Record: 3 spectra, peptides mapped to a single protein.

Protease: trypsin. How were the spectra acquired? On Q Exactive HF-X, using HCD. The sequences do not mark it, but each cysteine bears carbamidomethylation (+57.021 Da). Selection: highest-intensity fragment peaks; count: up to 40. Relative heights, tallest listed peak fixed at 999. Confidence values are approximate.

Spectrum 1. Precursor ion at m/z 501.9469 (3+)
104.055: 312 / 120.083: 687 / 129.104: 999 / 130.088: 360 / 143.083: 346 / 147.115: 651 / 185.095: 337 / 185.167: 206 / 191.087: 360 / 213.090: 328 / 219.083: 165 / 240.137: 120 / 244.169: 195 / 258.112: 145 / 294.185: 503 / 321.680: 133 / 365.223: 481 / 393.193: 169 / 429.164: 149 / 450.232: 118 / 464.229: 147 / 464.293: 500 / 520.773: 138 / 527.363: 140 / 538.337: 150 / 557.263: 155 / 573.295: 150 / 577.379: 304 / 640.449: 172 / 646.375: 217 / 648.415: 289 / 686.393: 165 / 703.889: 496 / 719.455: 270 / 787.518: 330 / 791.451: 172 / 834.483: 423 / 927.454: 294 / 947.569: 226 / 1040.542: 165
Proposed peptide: PDSEKLDAAIVAFK (very strong, 99%)
Peak assignments:
104.055: 312 (unassigned) / 120.083: 687 (imm F) / 129.104: 999 (y1-H2O+) / 130.088: 360 (y1-NH3+) / 143.083: 346 (int. AA) / 147.115: 651 (y1+) / 185.095: 337 (a2+) / 185.167: 206 (unassigned) / 191.087: 360 (unassigned) / 213.090: 328 (b2+) / 219.083: 165 (unassigned) / 240.137: 120 (unassigned) / 244.169: 195 (unassigned) / 258.112: 145 (int. DAA) / 294.185: 503 (y2+) / 321.680: 133 (unassigned) / 365.223: 481 (y3+) / 393.193: 169 (b7++) / 429.164: 149 (b4+) / 450.232: 118 (unassigned) / 464.229: 147 (b9++) / 464.293: 500 (y4+) / 520.773: 138 (b10++) / 527.363: 140 (unassigned) / 538.337: 150 (y10++) / 557.263: 155 (b5+) / 573.295: 150 (unassigned) / 577.379: 304 (y5+) / 640.449: 172 (unassigned) / 646.375: 217 (y12++) / 648.415: 289 (y6+) / 686.393: 165 (unassigned) / 703.889: 496 (y13++) / 719.455: 270 (y7+) / 787.518: 330 (unassigned) / 791.451: 172 (unassigned) / 834.483: 423 (y8+) / 927.454: 294 (b9+) / 947.569: 226 (y9+) / 1040.542: 165 (b10+)

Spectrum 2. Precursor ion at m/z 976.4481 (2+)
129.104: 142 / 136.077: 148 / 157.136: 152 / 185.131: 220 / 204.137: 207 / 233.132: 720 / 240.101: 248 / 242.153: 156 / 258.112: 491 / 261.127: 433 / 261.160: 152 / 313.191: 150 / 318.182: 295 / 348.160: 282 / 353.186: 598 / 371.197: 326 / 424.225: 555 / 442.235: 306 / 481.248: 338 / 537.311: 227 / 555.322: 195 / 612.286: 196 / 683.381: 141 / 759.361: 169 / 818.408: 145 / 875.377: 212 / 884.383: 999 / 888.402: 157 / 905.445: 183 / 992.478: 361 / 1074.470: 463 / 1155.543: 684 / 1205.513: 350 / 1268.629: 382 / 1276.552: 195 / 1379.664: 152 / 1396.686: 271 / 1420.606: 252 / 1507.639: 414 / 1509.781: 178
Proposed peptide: IAPYSGSAMGEEFMYNGK (very strong, 99%)
Peak assignments:
129.104: 142 (y1-H2O+) / 136.077: 148 (imm Y) / 157.136: 152 (a2+) / 185.131: 220 (b2+) / 204.137: 207 (y2+) / 233.132: 720 (unassigned) / 240.101: 248 (unassigned) / 242.153: 156 (unassigned) / 258.112: 491 (unassigned) / 261.127: 433 (unassigned) / 261.160: 152 (unassigned) / 313.191: 150 (unassigned) / 318.182: 295 (y3+) / 348.160: 282 (int. PYS) / 353.186: 598 (unassigned) / 371.197: 326 (unassigned) / 424.225: 555 (unassigned) / 442.235: 306 (unassigned) / 481.248: 338 (y4+) / 537.311: 227 (unassigned) / 555.322: 195 (unassigned) / 612.286: 196 (y5+) / 683.381: 141 (unassigned) / 759.361: 169 (y6+) / 818.408: 145 (unassigned) / 875.377: 212 (y16-H2O++) / 884.383: 999 (y16++) / 888.402: 157 (y7+) / 905.445: 183 (unassigned) / 992.478: 361 (unassigned) / 1074.470: 463 (y9+) / 1155.543: 684 (unassigned) / 1205.513: 350 (y10+) / 1268.629: 382 (unassigned) / 1276.552: 195 (y11+) / 1379.664: 152 (unassigned) / 1396.686: 271 (unassigned) / 1420.606: 252 (y13+) / 1507.639: 414 (y14+) / 1509.781: 178 (unassigned)

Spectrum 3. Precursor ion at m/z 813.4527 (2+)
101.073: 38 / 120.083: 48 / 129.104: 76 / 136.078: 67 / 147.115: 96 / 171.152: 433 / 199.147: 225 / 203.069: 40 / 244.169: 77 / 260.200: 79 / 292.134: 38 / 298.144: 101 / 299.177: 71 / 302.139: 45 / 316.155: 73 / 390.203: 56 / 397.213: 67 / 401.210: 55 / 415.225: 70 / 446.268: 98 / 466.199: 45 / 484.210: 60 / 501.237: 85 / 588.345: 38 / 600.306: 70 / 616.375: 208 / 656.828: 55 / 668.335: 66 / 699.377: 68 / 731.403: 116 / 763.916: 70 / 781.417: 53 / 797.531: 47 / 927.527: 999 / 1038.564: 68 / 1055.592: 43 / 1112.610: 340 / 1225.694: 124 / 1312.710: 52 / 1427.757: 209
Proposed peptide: VVN[Deamidated]SLGQPVDGLGEIK (very strong, 99%)
Peak assignments:
101.073: 38 (imm Q) / 120.083: 48 (unassigned) / 129.104: 76 (y1-H2O+) / 136.078: 67 (unassigned) / 147.115: 96 (y1+) / 171.152: 433 (a2+) / 199.147: 225 (b2+) / 203.069: 40 (int. N[Deamidated]S) / 244.169: 77 (unassigned) / 260.200: 79 (y2+) / 292.134: 38 (unassigned) / 298.144: 101 (int. N[Deamidated]SL-H2O) / 299.177: 71 (int. LGQ) / 302.139: 45 (int. VN[Deamidated]S) / 316.155: 73 (int. N[Deamidated]SL) / 390.203: 56 (unassigned) / 397.213: 67 (unassigned) / 401.210: 55 (b4+) / 415.225: 70 (int. VN[Deamidated]SL) / 446.268: 98 (y4+) / 466.199: 45 (unassigned) / 484.210: 60 (unassigned) / 501.237: 85 (unassigned) / 588.345: 38 (unassigned) / 600.306: 70 (unassigned) / 616.375: 208 (y6+) / 656.828: 55 (unassigned) / 668.335: 66 (unassigned) / 699.377: 68 (b7+) / 731.403: 116 (y7+) / 763.916: 70 (y15++) / 781.417: 53 (unassigned) / 797.531: 47 (unassigned) / 927.527: 999 (y9+) / 1038.564: 68 (y10-NH3+) / 1055.592: 43 (y10+) / 1112.610: 340 (y11+) / 1225.694: 124 (y12+) / 1312.710: 52 (unassigned) / 1427.757: 209 (y14+)

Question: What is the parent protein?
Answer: ATP synthase subunit alpha (atpA, A0A2R7ZYM2, Carnobacterium divergens).

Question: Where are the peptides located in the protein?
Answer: VVNSLGQPVDGLGEIK (107-122), IAPYSGSAMGEEFMYNGK (237-254), PDSEKLDAAIVAFK (482-495).

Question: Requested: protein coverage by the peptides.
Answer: 9%, that is 48 of 517 residues.